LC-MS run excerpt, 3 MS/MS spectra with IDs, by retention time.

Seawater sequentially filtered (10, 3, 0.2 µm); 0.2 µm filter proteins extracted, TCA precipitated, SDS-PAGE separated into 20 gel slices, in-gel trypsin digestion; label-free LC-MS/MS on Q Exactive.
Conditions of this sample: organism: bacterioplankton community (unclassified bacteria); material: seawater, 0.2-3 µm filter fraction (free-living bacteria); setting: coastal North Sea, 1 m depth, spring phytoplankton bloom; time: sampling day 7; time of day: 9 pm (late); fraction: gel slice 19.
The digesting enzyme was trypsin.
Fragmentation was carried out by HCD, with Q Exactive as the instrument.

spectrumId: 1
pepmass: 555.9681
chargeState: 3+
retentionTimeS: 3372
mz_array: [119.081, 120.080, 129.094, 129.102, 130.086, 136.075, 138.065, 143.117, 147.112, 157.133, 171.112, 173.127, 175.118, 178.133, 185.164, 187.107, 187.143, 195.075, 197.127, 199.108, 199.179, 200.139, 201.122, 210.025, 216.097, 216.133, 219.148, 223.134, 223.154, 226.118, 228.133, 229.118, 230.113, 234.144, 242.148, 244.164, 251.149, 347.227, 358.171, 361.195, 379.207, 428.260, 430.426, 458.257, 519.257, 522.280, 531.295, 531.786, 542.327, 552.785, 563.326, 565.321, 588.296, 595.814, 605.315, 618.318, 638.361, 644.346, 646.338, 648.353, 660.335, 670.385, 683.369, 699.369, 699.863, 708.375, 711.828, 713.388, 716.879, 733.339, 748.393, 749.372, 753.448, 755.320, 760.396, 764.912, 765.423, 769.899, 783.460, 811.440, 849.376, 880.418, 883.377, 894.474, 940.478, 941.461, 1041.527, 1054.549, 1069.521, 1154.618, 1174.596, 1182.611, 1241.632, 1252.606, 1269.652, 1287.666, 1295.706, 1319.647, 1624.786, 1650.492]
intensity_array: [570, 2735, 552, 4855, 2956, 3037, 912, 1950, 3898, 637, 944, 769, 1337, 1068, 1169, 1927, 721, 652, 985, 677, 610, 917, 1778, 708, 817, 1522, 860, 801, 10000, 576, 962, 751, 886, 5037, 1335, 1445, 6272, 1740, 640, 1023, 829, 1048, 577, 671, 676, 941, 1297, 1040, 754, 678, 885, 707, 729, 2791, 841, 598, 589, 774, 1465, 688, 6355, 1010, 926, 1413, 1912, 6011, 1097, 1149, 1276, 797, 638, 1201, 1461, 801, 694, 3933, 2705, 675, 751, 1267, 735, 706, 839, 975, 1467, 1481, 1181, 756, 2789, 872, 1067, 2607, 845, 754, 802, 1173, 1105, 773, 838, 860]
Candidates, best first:
  HIQLAIRNDEELSK (99%)
Modified residues: none | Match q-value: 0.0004
Assignments: y1-H2O at 129.102 | y1-NH3 at 130.086 | y1 at 147.112 | internal-LS-CO at 173.127 | internal-LS at 201.122 | y2-H2O at 216.133 | a2 at 223.154 | y2 at 234.144 | internal-IQ at 242.148 | b2 at 251.149 | y3 at 347.227 | b3-H2O at 361.195 | b3 at 379.207 | y4-H2O at 458.257 | b9++ at 531.295 | b5 at 563.326 | b10++ at 595.814 | y5 at 605.315 | y11++ at 644.346 | b11++ at 660.335 | y12-H2O++ at 699.369 | y12-NH3++ at 699.863 | y12++ at 708.375 | b12++ at 716.879 | b13++ at 760.396 | y13++ at 764.912 | y10 at 1174.596

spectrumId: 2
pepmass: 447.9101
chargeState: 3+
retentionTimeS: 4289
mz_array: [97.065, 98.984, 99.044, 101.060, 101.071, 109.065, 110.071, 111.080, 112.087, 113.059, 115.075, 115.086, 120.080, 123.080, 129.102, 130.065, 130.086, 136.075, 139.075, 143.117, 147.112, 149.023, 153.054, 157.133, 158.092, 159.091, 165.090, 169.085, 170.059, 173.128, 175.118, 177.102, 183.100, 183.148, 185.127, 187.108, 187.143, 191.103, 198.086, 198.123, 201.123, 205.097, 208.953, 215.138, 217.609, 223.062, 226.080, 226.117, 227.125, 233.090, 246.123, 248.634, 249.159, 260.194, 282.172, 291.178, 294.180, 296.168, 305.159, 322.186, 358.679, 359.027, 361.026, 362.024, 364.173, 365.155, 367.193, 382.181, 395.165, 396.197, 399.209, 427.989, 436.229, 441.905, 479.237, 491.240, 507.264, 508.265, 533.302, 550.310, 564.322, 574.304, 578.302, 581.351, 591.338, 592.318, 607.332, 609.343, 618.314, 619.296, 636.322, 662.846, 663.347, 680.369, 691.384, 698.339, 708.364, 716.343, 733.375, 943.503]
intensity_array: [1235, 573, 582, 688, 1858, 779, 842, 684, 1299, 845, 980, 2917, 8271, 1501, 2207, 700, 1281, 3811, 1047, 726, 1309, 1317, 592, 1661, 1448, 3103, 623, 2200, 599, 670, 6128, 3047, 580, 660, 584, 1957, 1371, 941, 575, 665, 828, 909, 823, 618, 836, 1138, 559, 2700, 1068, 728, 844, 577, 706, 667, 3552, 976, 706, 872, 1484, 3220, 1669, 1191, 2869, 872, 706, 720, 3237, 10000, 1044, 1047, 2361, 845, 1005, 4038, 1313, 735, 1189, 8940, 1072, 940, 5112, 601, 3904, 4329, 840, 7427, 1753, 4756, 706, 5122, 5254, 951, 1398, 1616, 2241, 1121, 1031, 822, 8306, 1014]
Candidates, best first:
  QNRPLPQWFR (99%)
Modified residues: none | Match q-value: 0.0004
Assignments: a1 at 101.071 | imm(R-NH3) at 112.087 | imm(F) at 120.080 | y1-NH3 at 158.092 | imm(W) at 159.091 | y1 at 175.118 | b3-H2O++ at 191.103 | internal-PQ-CO at 198.123 | b2-NH3 at 226.080 | internal-PQ at 226.117 | y3-NH3++ at 246.123 | b4++ at 248.634 | b5-H2O++ at 296.168 | y2-NH3 at 305.159 | y2 at 322.186 | y5-NH3++ at 358.679 | y5++ at 367.193 | b3-NH3 at 382.181 | b3 at 399.209 | parent-H2O+++ at 441.905 | b4-NH3 at 479.237 | y3-NH3 at 491.240 | y3 at 508.265 | y8++ at 550.310 | a5 at 581.351 | b5-H2O at 591.338 | b5-NH3 at 592.318 | y9++ at 607.332 | b5 at 609.343 | y4-H2O at 618.314 | y4-NH3 at 619.296 | y4 at 636.322 | y5-NH3 at 716.343 | y5 at 733.375 | y7 at 943.503

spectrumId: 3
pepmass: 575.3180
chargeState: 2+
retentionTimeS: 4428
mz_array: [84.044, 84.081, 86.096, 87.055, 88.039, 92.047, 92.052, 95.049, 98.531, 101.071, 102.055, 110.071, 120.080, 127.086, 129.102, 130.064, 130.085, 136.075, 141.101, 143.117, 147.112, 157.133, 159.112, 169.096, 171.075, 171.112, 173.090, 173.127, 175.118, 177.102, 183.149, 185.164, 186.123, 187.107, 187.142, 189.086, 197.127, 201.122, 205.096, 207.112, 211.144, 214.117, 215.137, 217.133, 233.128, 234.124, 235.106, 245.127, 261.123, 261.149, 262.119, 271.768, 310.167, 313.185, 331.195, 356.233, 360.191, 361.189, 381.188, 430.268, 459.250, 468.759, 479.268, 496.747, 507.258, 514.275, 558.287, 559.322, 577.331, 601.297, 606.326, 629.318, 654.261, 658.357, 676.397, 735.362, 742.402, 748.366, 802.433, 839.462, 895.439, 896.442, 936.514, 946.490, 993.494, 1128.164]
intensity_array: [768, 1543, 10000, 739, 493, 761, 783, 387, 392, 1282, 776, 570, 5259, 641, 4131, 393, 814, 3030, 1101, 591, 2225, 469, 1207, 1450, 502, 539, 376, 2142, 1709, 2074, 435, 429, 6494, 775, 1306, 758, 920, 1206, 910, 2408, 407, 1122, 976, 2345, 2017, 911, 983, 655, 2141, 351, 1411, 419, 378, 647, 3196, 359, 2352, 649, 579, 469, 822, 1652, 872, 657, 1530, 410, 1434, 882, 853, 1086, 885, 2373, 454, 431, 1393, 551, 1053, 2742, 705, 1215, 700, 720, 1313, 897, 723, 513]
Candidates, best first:
  NVPYVFVPSK (98%)
Modified residues: none | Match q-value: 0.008
Assignments: imm(K-NH3) at 84.081 | a1 at 87.055 | imm(F) at 120.080 | y1-H2O at 129.102 | y1-NH3 at 130.085 | imm(Y) at 136.075 | y1 at 147.112 | a2 at 186.123 | b2 at 214.117 | y3-H2O at 313.185 | y3 at 331.195 | internal-VPY at 360.191 | y4 at 430.268 | y8++ at 468.759 | internal-PYVF at 507.258 | y5-H2O at 559.322 | y5 at 577.331 | internal-PYVFV at 606.326 | y6 at 676.397 | y7 at 839.462 | y8 at 936.514